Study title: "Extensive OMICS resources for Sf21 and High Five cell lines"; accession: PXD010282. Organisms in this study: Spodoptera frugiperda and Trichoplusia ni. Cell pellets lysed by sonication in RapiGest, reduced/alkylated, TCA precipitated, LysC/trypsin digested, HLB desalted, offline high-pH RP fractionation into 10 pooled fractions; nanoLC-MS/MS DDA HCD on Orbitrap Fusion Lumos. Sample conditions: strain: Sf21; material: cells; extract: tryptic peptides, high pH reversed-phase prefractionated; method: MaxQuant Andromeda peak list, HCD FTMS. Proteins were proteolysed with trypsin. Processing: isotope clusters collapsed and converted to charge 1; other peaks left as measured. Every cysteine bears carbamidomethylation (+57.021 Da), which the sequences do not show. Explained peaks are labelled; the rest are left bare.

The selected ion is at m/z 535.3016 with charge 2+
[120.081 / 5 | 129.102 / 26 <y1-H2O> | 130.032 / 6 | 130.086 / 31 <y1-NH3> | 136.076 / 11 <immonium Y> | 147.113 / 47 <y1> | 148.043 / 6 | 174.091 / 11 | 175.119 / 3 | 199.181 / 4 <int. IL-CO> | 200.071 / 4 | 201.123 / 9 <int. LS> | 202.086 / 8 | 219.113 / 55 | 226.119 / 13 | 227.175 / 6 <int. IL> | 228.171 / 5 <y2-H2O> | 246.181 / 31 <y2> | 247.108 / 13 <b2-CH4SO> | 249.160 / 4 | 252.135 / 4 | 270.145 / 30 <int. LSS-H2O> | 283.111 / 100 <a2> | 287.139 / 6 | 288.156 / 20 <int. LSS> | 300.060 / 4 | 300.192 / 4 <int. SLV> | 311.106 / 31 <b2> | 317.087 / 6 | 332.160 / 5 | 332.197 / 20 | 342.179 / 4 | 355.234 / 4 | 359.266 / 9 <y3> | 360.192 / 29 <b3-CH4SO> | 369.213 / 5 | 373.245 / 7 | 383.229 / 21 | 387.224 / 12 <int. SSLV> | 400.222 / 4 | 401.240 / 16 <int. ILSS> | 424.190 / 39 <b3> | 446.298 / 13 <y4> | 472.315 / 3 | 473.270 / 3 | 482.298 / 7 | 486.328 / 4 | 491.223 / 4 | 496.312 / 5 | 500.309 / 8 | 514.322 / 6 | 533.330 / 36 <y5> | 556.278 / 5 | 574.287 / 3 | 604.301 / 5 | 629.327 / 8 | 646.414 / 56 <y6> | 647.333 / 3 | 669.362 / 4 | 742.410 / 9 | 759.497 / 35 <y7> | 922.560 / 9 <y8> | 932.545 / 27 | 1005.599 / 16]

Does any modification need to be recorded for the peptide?
Yes. Modification entry: oxidation on M1.

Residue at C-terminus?
Lysine, written K.

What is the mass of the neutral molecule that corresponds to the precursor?
Evaluating 2 × (m/z − 1.00728) gives 1068.589 Da.

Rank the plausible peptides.
M[+15.9949]YILSSLVK, probability 99%